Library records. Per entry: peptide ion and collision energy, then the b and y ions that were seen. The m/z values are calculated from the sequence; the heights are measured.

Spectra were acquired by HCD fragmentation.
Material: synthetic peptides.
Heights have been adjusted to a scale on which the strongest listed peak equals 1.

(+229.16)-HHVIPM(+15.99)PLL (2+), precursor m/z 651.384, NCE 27
	245.186 = 0.030 (y2+)
	342.239 = 0.500 (y3+)
	358.724 = 0.050 (b4++)
	367.229 = 0.030 (b1+)
	407.250 = 0.060 (b5++)
	480.768 = 0.560 (b6++)
	489.274 = 0.020 (y4+)
	504.288 = 0.090 (b2+)
	529.294 = 0.110 (b7++)
	585.836 = 0.460 (b8++)
	586.327 = 0.670 (y5+)
	603.356 = 0.250 (b3+)
	699.411 = 0.060 (y6+)
	716.440 = 1.000 (b4+)
	813.493 = 0.020 (b5+)
	960.529 = 0.260 (b6+)

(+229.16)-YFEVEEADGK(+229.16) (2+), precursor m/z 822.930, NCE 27
	376.276 = 0.120 (y1+)
	393.234 = 0.220 (b1+)
	433.297 = 1.000 (y2+)
	540.302 = 0.140 (b2+)
	548.324 = 0.090 (y3+)
	619.361 = 0.170 (y4+)
	669.345 = 0.240 (b3+)
	748.404 = 0.150 (y5+)
	768.413 = 0.170 (b4+)
	877.446 = 0.150 (y6+)
	897.456 = 0.130 (b5+)
	976.515 = 0.150 (y7+)
	1026.498 = 0.100 (b6+)
	1097.535 = 0.050 (b7+)
	1105.557 = 0.080 (y8+)
	1212.562 = 0.370 (b8+)
	1252.626 = 0.120 (y9+)
	1269.584 = 0.020 (b9+)

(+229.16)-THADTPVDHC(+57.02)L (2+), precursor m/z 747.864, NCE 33
	292.133 = 0.417 (y2+)
	331.218 = 0.167 (b1+)
	429.191 = 0.583 (y3+)
	468.277 = 0.167 (b2+)
	533.772 = 0.417 (b8++)
	539.314 = 0.083 (b3+)
	544.218 = 0.167 (y4+)
	602.301 = 0.833 (b9++)
	654.341 = 0.750 (b4+)
	682.317 = 0.750 (b10++)
	740.340 = 0.250 (y6+)
	755.389 = 0.500 (b5+)
	841.387 = 0.250 (y7+)
	951.510 = 0.417 (b7+)
	1066.537 = 1.000 (b8+)
	1203.596 = 0.083 (b9+)

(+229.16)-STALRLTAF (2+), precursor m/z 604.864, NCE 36
	166.086 = 0.396 (y1+)
	237.123 = 0.293 (y2+)
	317.202 = 0.259 (b1+)
	379.740 = 0.811 (b5++)
	418.250 = 0.224 (b2+)
	436.282 = 0.155 (b6++)
	451.255 = 0.086 (y4+)
	486.806 = 0.362 (b7++)
	489.287 = 1.000 (b3+)
	522.324 = 0.414 (b8++)
	602.371 = 0.689 (b4+)
	607.356 = 0.103 (y5+)
	720.440 = 0.138 (y6+)
	791.477 = 0.241 (y7+)
	892.525 = 0.500 (y8+)

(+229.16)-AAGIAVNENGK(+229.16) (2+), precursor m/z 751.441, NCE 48
	301.207 = 0.620 (b1+)
	372.244 = 0.440 (b2+)
	376.276 = 0.100 (y1+)
	429.266 = 1.000 (b3+)
	433.297 = 0.170 (y2+)
	542.350 = 0.510 (b4+)
	547.340 = 0.100 (y3+)
	613.387 = 0.370 (b5+)
	676.383 = 0.040 (y4+)
	712.456 = 0.050 (b6+)
	790.426 = 0.060 (y5+)
	826.498 = 0.050 (b7+)
	889.494 = 0.020 (y6+)
	960.531 = 0.020 (y7+)

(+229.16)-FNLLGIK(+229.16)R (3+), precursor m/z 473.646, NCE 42
	175.119 = 0.820 (y1+)
	266.692 = 0.030 (y2++)
	351.745 = 0.090 (y4++)
	377.239 = 0.280 (b1+)
	408.287 = 0.040 (y5++)
	464.829 = 0.090 (y6++)
	491.282 = 1.000 (b2+)
	521.850 = 0.170 (y7++)
	604.366 = 0.580 (b3+)
	702.482 = 0.160 (y4+)
	717.450 = 0.140 (b4+)
	774.471 = 0.260 (b5+)
	815.566 = 0.110 (y5+)
	887.555 = 0.080 (b6+)
	928.651 = 0.020 (y6+)
	1042.693 = 0.040 (y7+)

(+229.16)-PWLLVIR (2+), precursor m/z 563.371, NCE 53
	175.119 = 1.000 (y1+)
	288.203 = 0.140 (y2+)
	327.223 = 0.030 (b1+)
	387.271 = 0.070 (y3+)
	500.355 = 0.060 (y4+)
	513.302 = 0.800 (b2+)
	613.440 = 0.070 (y5+)
	626.386 = 0.610 (b3+)
	739.470 = 0.140 (b4+)
	799.519 = 0.030 (y6+)

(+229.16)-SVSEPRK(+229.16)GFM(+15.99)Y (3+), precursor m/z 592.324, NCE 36
	182.081 = 0.032 (y1+)
	317.202 = 0.081 (b1+)
	416.271 = 0.097 (b2+)
	443.253 = 0.016 (b6++)
	503.303 = 0.226 (b3+)
	572.313 = 0.387 (y7++)
	632.345 = 1.000 (b4+)
	729.398 = 0.016 (b5+)

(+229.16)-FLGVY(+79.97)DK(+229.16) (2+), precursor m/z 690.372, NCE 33
	376.276 = 1.000 (y1+)
	377.239 = 0.740 (b1+)
	490.323 = 0.710 (b2+)
	502.257 = 0.040 (y6++)
	547.344 = 0.220 (b3+)
	646.413 = 0.190 (b4+)
	734.332 = 0.190 (y3+)
	833.401 = 0.140 (y4+)
	889.442 = 0.070 (b5+)
	890.422 = 0.680 (y5+)
	1003.506 = 0.390 (y6+)
	1004.469 = 0.580 (b6+)

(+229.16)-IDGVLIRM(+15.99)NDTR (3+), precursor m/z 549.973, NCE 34
	175.119 = 0.060 (y1+)
	276.167 = 1.000 (y2+)
	343.254 = 0.020 (b1+)
	458.281 = 0.060 (b2+)
	498.824 = 0.020 (b7++)
	515.303 = 0.020 (b3+)
	595.819 = 0.020 (y10++)
	614.371 = 0.040 (b4+)
	686.876 = 0.190 (b10++)
	727.455 = 0.030 (b5+)

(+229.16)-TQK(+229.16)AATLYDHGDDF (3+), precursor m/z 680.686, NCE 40
	166.086 = 0.060 (y1+)
	281.113 = 0.050 (y2+)
	331.218 = 0.050 (b1+)
	408.771 = 0.100 (b3++)
	444.289 = 0.170 (b4++)
	459.276 = 0.040 (b2+)
	479.808 = 0.290 (b5++)
	530.332 = 0.640 (b6++)
	586.874 = 0.410 (b7++)
	590.221 = 0.090 (y5+)
	668.405 = 0.130 (b8++)
	705.247 = 0.020 (y6+)
	725.919 = 1.000 (b9++)
	1059.656 = 0.020 (b6+)

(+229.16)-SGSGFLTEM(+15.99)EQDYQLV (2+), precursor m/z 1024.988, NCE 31
	118.086 = 0.080 (y1+)
	231.170 = 0.090 (y2+)
	317.202 = 0.060 (b1+)
	359.229 = 0.040 (y3+)
	374.224 = 0.040 (b2+)
	461.256 = 0.080 (b3+)
	518.277 = 0.090 (b4+)
	665.346 = 0.410 (b5+)
	778.430 = 1.000 (b6+)
	879.477 = 0.560 (b7+)
	1008.520 = 0.670 (b8+)
	1155.555 = 0.220 (b9+)
	1284.598 = 0.220 (b10+)
	1412.656 = 0.090 (b11+)
	1527.683 = 0.160 (b12+)
	1690.747 = 0.040 (b13+)

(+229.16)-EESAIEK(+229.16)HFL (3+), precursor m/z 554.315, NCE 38
	279.170 = 0.090 (y2+)
	359.213 = 0.040 (b1+)
	387.247 = 0.010 (y4++)
	416.229 = 0.070 (y3+)
	451.768 = 0.020 (y5++)
	488.255 = 0.050 (b2+)
	575.287 = 0.110 (b3+)
	623.358 = 1.000 (b7++)
	646.325 = 0.340 (b4+)
	691.888 = 0.170 (b8++)
	759.409 = 0.090 (b5+)
	773.487 = 0.030 (y4+)
	888.451 = 0.060 (b6+)
	902.530 = 0.030 (y5+)